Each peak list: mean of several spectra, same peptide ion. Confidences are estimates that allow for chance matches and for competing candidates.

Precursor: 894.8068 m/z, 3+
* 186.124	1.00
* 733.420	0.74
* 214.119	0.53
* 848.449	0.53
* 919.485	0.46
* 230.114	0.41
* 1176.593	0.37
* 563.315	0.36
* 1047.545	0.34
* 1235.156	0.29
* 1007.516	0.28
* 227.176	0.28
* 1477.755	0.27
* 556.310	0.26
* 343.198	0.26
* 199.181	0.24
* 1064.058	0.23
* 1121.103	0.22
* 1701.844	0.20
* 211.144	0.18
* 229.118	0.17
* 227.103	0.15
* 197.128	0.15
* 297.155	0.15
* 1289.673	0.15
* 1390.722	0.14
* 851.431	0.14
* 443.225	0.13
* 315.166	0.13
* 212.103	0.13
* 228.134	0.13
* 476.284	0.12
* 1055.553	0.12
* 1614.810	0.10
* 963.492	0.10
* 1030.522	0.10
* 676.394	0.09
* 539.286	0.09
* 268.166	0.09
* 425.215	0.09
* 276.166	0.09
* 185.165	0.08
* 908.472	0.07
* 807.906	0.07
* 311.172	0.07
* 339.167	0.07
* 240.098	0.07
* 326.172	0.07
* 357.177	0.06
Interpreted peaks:
a(2) 186.124
y(7) 733.420
b(2) 214.119
y(8) 848.449
y(9) 919.485
int(TQ) 230.114
y(11) 1176.593
y(5) 563.315
y(10) 1047.545
y(23)^2+ 1235.156
y(19)^2+ 1007.516
int(LI) 227.176
y(14) 1477.755
b(5) 556.310
int(TQL) 343.198
int(LI-CO) 199.181
y(20)^2+ 1064.058
y(16) 1701.844
b(3)-H2O 297.155
y(12) 1289.673
y(13) 1390.722
y(16)^2+ 851.431
b(4) 443.225
b(3) 315.166
int(TQ-H2O) 212.103
y(4) 476.284
y(20)-NH3^2+ 1055.553
y(15) 1614.810
y(18)-NH3^2+ 963.492
y(10)-NH3 1030.522
y(6) 676.394
b(5)-NH3 539.286
b(4)-H2O 425.215
y(2) 276.166
y(15)^2+ 807.906
int(ADGL) 357.177
Putative peptide: NVTQLIAQISHSTLEQADGLSSLTR
Confidence in the match: 99%
Other contenders: none
PTMs: none
Elemental formula: C113H192N34O41
Calculated mass: 2681.3984 Da
Share of listed intensity explained: 86%
Protein match: Aerotaxis receptor (aer, P50466)

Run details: Sample origin: Escherichia coli. The experiment used HCD for fragmentation.